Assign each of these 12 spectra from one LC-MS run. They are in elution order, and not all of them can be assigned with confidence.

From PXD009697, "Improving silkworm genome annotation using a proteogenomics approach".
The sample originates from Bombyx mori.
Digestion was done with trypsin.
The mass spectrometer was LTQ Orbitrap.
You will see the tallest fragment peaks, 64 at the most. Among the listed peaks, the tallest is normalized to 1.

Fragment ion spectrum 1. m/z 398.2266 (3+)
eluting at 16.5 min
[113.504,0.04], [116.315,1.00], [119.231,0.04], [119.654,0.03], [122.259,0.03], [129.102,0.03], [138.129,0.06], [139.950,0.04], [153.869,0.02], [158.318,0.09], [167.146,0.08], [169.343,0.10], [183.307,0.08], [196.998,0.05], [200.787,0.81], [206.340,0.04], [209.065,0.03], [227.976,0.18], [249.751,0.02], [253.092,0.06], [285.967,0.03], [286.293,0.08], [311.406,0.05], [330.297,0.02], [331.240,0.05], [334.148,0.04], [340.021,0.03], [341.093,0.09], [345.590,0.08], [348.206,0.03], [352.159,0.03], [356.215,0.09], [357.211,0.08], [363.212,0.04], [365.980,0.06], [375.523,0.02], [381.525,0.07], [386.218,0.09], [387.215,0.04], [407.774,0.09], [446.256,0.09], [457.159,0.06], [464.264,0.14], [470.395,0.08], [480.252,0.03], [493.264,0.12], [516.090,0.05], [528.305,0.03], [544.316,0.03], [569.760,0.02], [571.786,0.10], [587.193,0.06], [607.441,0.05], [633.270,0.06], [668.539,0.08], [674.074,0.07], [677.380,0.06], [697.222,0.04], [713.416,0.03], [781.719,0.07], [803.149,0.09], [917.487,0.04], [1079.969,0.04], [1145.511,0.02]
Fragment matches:
713.416  y7+
357.211  y7++
528.305  y10++ +DVK
253.092  b2+ +HD
352.159  b3+ +V
480.252  b4+ +K
544.316  b10++
348.206  y7-H2O++
334.148  b3-H2O+
387.215  b7-H2O++
Proposed peptide: HDVKPTLKPAS
Probability: 65%

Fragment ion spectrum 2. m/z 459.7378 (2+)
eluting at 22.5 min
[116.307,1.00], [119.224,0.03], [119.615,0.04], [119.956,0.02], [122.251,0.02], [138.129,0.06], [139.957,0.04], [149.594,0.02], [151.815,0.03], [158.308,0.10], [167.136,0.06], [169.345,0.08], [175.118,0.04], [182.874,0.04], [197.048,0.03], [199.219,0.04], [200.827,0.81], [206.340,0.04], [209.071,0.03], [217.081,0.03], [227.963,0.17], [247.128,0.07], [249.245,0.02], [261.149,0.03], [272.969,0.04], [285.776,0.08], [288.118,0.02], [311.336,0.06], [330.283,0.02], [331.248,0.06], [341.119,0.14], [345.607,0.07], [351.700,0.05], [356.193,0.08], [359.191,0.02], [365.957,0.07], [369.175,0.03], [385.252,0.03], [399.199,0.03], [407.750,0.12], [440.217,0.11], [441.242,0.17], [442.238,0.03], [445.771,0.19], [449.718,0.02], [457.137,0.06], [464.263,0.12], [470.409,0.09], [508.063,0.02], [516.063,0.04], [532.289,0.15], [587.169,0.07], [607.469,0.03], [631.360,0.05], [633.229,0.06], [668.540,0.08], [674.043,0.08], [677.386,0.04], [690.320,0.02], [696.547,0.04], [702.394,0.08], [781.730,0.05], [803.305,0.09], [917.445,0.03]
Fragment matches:
385.252  y3+ +RPL
532.289  y4+ +M(ox)
631.360  y5+ +V
702.394  y6+ +A
351.700  y6++
217.081  b2+ +TD
288.118  b3+ +A
690.320  b6+ +VM(ox)R
369.175  b4-H2O+
Proposed peptide: TDAVM(ox)RPL
Probability: 80%

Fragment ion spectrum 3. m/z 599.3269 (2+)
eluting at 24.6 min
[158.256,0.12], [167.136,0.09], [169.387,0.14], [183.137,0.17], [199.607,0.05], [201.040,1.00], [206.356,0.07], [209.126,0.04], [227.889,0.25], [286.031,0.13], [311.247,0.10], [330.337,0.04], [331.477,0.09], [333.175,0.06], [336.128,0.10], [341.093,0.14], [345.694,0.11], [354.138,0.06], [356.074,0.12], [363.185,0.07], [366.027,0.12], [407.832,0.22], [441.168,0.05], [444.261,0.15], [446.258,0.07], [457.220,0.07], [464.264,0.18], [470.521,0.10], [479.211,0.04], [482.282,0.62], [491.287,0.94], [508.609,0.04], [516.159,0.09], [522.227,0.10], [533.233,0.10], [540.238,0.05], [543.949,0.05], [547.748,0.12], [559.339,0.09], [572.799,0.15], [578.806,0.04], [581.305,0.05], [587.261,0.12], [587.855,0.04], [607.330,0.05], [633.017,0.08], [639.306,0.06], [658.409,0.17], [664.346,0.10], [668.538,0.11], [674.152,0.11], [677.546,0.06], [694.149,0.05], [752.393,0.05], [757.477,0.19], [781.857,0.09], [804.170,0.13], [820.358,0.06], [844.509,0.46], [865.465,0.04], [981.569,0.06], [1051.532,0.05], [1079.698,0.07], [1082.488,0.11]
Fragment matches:
333.175  y3+ +GEK
446.258  y4+ +L
559.339  y5+ +L
658.409  y6+ +V
757.477  y7+ +V
844.509  y8+ +S
981.569  y9+ +H
491.287  y9++
354.138  b3+ +SEH
441.168  b4+ +S
540.238  b5+ +V
639.306  b6+ +V
752.393  b7+ +L
865.465  b8+ +L
1051.532  b10+ +GE
482.282  y9-H2O++
336.128  b3-H2O+
522.227  b5-H2O+
Proposed peptide: SEHSVVLLGEK
Probability: 99%
PTMs: none; Peptide ends: one end was not made by the enzyme; Order taken from the database: S1-E2, G9-E10

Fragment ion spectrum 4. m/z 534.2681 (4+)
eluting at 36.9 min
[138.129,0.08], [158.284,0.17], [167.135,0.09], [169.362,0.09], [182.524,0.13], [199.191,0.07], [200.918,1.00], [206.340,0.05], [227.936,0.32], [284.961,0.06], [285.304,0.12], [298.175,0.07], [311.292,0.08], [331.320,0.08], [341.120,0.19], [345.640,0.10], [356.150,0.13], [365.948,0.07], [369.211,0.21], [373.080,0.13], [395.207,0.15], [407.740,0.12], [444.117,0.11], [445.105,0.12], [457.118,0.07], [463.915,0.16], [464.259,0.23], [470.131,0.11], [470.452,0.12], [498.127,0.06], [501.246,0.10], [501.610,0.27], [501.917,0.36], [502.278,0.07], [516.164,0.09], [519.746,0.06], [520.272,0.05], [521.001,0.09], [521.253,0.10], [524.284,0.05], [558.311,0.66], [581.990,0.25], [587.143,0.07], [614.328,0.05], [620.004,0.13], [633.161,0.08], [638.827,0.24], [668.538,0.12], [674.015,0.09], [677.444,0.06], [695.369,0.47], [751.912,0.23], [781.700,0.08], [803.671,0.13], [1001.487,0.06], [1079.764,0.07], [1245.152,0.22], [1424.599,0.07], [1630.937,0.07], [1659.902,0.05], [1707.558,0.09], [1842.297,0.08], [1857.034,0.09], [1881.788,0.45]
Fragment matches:
395.207  y6++
1001.487  y8+ +PD
501.246  y8++
638.827  y10++ +FK
695.369  y11++ +L
463.915  y11+++
751.912  y12++ +I
501.610  y12+++
558.311  y14+++ +AV
581.990  y15+++ +A
620.004  y16+++ +N
373.080  b3-H2O+
444.117  b4-H2O+
445.105  b4-NH3+
Proposed peptide: C[+58.0055]DNAAVILFKPDLDEQ[+0.9840]KR
Probability: 75%

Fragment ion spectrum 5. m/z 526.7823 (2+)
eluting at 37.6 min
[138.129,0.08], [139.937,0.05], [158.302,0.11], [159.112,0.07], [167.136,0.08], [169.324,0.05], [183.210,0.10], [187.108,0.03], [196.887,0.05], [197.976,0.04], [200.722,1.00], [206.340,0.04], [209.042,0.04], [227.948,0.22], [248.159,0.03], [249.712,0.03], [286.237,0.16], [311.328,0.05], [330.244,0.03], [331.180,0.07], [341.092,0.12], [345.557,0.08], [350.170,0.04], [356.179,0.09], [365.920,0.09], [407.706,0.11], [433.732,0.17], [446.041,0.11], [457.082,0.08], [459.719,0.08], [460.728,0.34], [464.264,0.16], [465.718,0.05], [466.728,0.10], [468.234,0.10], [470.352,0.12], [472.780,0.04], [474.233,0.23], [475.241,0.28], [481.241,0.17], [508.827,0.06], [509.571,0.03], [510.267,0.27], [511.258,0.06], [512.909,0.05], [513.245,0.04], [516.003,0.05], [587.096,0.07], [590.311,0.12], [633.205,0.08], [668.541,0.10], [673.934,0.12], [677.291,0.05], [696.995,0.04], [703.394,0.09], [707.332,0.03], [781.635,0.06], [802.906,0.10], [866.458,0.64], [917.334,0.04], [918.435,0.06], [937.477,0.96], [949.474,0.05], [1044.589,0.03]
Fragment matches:
248.159  y2+ +TK
590.311  y5+ +N(deam)LN
703.394  y6+ +L
866.458  y7+ +Y
433.732  y7++
187.108  b2+ +SV
350.170  b3+ +Y
159.112  a2+
Proposed peptide: SVYLN(deam)LNTK
Probability: 25%
Alternative assignments: SVYLNLN(deam)TK (confidence 10%)
Positional isomers that this scan does not fully resolve.

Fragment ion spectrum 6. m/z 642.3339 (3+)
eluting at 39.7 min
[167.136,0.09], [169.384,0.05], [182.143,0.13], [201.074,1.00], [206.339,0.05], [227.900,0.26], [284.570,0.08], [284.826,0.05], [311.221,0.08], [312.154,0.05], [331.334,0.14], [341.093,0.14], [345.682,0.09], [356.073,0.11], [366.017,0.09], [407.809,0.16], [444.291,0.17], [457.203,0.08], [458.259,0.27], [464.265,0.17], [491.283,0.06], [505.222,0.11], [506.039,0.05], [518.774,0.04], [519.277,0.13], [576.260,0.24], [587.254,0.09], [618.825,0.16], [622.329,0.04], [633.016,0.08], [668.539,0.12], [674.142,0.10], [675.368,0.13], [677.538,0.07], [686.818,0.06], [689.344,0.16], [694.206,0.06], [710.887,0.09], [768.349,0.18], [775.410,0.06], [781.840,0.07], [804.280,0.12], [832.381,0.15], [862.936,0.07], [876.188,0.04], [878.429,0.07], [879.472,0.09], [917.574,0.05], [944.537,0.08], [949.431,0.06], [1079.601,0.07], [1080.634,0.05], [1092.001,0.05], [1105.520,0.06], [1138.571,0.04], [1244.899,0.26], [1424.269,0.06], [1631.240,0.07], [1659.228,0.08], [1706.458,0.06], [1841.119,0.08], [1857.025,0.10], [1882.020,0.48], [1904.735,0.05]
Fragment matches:
505.222  y5+
576.260  y6+ +A
689.344  y7+ +L
862.936  y15++
944.537  b8+
618.825  b10++ +YQ(deam)
675.368  b11++ +L
710.887  b12++ +A
775.410  b13++ +E
464.265  b8-NH3++
Proposed peptide: SIYKPILEYQ(deam)LAEDGGK
Probability: 80%

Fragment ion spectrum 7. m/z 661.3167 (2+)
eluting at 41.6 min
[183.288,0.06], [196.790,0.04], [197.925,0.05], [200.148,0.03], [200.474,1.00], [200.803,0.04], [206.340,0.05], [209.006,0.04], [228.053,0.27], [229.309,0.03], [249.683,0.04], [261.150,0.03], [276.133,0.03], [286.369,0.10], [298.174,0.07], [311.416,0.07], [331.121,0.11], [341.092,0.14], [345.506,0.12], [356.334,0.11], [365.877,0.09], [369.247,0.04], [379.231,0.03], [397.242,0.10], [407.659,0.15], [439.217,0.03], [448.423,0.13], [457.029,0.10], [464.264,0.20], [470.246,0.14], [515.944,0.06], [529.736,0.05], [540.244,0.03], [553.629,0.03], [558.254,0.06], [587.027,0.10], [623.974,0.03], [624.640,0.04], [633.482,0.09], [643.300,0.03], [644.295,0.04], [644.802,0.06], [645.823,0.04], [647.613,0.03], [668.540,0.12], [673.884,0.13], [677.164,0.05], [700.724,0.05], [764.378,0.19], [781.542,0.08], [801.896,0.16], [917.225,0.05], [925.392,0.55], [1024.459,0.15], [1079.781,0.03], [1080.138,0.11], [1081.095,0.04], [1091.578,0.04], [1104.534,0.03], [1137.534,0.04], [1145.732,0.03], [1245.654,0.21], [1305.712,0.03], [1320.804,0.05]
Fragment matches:
439.217  y3+ +YEK
764.378  y6+ +PID
925.392  y7+ +C[+58.0055]
1024.459  y8+ +V
1137.534  y9+ +L
298.174  b3+ +SPL
397.242  b4+ +V
558.254  b5+ +C[+58.0055]
379.231  b4-H2O+
540.244  b5-H2O+
369.247  a4+
Proposed peptide: SPLVC[+58.0055]PIDYEK
Probability: 80%

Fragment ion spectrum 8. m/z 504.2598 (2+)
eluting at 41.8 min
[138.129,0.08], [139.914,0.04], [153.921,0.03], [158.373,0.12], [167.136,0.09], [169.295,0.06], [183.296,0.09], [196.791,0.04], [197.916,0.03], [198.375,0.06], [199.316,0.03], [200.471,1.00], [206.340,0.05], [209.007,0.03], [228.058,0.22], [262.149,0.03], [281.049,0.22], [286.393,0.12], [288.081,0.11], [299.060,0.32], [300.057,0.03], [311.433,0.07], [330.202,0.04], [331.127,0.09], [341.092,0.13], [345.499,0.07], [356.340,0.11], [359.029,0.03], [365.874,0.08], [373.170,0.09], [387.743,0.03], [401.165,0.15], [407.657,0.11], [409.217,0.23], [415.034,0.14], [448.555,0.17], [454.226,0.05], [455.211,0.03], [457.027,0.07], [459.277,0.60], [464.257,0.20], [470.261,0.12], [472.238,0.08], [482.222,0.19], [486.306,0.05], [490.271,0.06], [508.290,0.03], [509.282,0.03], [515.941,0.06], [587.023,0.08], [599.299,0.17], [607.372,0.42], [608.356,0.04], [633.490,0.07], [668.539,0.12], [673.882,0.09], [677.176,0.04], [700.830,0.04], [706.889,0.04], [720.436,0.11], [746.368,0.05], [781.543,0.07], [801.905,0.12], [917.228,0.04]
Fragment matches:
262.149  y2+ +SR
409.217  y3+ +F
508.290  y4+ +V
720.436  y6+ +LV
288.081  b3+ +N(deam)GN(deam)
401.165  b4+ +L
599.299  b6+ +VV
746.368  b7+ +F
490.271  y4-H2O+
482.222  b5-H2O+
373.170  a4+
Proposed peptide: N(deam)GN(deam)LVVFSR
Probability: 98%
PTMs: deamidation on N1 and deamidation on N3; Taxon: Bombyx mori; Order taken from the database: N1-N3, S8-R9

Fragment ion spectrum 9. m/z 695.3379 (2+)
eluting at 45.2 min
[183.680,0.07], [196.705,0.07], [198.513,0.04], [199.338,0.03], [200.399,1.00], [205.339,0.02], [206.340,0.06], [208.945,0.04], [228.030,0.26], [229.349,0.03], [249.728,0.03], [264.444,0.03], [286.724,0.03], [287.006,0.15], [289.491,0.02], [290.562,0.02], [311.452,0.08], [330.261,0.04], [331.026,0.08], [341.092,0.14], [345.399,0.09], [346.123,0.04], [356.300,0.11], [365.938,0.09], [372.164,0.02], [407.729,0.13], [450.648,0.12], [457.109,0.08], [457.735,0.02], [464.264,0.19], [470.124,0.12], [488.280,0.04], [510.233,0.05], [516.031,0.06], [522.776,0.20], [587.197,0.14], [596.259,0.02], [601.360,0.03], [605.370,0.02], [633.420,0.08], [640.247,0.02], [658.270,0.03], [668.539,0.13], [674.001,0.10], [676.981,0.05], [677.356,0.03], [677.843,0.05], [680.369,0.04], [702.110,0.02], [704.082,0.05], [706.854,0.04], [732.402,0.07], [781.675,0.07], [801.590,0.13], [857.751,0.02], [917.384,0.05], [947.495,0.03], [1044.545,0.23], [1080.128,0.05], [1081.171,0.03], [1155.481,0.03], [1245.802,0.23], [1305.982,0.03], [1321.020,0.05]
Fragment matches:
488.280  y4+
601.360  y5+ +L
732.402  y6+ +M
947.495  y9+ +SGA
1044.545  y10+ +P
522.776  y10++
346.123  b3+ +TDE
658.270  b7+
Proposed peptide: TDEPSGAMLEALR
Probability: 75%

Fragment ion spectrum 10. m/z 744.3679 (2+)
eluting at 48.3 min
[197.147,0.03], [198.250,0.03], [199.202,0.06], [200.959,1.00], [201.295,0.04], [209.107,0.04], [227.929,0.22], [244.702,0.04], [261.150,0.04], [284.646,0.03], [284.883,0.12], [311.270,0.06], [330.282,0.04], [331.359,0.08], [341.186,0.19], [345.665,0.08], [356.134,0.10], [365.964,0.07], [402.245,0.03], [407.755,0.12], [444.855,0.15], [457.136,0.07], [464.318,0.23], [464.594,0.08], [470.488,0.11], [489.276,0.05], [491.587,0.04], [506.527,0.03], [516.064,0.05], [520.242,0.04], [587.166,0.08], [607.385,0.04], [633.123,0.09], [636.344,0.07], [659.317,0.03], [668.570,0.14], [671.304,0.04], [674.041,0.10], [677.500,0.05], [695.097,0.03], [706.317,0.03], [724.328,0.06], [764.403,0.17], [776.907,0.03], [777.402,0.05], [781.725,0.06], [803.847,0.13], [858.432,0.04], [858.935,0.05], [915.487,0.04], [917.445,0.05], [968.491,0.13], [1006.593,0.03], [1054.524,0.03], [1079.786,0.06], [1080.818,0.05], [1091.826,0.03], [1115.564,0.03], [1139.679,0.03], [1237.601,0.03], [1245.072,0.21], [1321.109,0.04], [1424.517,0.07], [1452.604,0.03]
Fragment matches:
402.245  y4+
489.276  y5+ +S
636.344  y6+ +F
764.403  y8+ +GA
968.491  y10+ +GF
1115.564  y11+ +F
659.317  y13++ +SD
520.242  b5+
724.328  b7+ +GF
706.317  b7-H2O+
Proposed peptide: GLSDFGFGAFSGLGR
Probability: 90%
PTMs: none; Peptide ends: one end was not made by the enzyme; Order taken from the database: G1-L2, S3-D4, G6-F7, G8-A9, G12-R15

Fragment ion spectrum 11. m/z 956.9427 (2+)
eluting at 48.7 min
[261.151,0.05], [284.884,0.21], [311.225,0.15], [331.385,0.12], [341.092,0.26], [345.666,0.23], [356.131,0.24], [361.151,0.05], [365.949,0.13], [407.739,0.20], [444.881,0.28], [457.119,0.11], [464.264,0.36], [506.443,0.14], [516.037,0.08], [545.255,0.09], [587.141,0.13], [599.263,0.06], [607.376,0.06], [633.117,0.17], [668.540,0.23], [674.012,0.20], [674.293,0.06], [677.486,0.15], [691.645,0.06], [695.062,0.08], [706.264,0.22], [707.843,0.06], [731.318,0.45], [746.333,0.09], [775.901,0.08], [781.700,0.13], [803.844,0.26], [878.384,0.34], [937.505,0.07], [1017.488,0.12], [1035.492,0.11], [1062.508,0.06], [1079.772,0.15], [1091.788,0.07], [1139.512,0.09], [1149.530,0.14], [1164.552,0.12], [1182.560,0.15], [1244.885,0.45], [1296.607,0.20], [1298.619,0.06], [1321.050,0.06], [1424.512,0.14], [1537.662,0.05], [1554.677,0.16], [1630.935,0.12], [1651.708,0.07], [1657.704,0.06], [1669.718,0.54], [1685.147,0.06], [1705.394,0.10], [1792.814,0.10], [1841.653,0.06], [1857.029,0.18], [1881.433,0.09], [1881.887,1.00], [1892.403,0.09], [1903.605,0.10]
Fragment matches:
545.255  y5+
674.293  y6+ +E
731.318  y7+ +G
878.384  y8+ +F
1062.508  y10+ +LA
1149.530  y11+ +S
1296.607  y12+ +F
1035.492  b10+
1182.560  b11+ +F
1554.677  b15+
1669.718  b16+ +D
599.263  b6-H2O+
746.333  b7-H2O+
1017.488  b10-H2O+
1164.552  b11-H2O+
1651.708  b16-H2O+
Proposed peptide: SDEATIFSLAFGEDADPK
Probability: 99%
PTMs: none; Peptide ends: one end was not made by the enzyme; Order taken from the database: S1-I6, L9-A10, D14-A15, P17-K18

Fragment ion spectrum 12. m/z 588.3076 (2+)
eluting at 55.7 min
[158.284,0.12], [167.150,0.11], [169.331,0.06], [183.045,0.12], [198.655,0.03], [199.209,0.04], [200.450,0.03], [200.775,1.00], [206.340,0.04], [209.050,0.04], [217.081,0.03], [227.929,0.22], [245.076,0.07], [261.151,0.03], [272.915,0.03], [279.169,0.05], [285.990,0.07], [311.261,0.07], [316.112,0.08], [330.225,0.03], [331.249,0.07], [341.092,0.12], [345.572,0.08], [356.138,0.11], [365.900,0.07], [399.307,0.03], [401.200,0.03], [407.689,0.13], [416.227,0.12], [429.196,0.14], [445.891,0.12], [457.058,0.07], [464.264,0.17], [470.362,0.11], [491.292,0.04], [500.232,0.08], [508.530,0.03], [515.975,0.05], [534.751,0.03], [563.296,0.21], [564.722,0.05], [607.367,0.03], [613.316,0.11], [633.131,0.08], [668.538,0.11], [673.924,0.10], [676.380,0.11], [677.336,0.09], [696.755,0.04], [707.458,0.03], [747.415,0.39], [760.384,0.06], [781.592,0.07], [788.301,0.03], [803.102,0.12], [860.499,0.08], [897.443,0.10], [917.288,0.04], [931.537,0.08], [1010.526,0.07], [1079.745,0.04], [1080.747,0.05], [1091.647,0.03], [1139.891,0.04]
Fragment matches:
279.169  y2+ +LF
416.227  y3+ +H
563.296  y4+ +F
676.380  y5+ +L
747.415  y6+ +A
860.499  y7+ +I
931.537  y8+ +A
245.076  b2+ +DE
316.112  b3+ +A
429.196  b4+ +I
500.232  b5+ +A
613.316  b6+ +L
760.384  b7+ +F
897.443  b8+ +H
1010.526  b9+ +L
217.081  a2+
401.200  a4+
Proposed peptide: DEAIALFHLF
Probability: 99%
PTMs: none; Taxon: Bombyx mori; Peptide ends: one end was not made by the enzyme; Order taken from the database: D1-E2